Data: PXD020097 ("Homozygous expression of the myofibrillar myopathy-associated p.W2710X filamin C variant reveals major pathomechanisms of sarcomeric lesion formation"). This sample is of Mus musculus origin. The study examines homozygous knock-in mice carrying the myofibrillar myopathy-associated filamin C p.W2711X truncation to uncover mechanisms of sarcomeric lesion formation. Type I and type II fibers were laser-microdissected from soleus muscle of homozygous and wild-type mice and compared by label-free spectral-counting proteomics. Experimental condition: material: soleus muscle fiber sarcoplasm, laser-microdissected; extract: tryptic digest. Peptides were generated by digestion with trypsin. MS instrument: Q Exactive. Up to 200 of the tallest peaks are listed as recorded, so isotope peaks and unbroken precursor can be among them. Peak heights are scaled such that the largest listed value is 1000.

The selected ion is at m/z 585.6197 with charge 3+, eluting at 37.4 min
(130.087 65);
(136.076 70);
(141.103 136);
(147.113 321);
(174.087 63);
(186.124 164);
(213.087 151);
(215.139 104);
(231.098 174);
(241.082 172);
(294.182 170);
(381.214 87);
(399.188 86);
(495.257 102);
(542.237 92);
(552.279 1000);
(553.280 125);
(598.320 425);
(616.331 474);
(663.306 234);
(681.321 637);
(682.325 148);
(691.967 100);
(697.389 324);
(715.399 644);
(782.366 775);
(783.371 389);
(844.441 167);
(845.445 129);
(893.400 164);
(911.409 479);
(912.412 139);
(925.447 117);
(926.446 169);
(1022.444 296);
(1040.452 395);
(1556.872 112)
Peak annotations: 552.279 (y5) | 782.366 (y7) | 715.399 (b6) | 681.321 (y6) | 911.409 (y8) | 616.331 (b5) | 598.320 (b5-18) | 1040.452 (y9) | 783.371 (y7 13C) | 697.389 (b6-18) | 147.113 (y1) | 1022.444 (y9-18) | 663.306 (y6-18) | 231.098 (internal ET) | 294.182 (y2) | 844.441 (b7) | 186.124 (b1) | 893.400 (y8-18) | 213.087 (internal ET-18) | 682.325 (y6 13C) | 912.412 (y8 13C) | 141.103 (b2-18(2+)) | 845.445 (b7 13C) | 553.280 (y5 13C) | 495.257 (y4) | 381.214 (y3) | 130.087 (y1-17)
Possible sequences:
1. (+57.02)-KLSETVEETEGNSFK (90%)
Formula: C74H119N19O30; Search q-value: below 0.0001; Source protein: Titin (Ttn, A2ASS6); Location: 9142-9156; Taxon: Mus musculus; Order taken from the database: L2-T5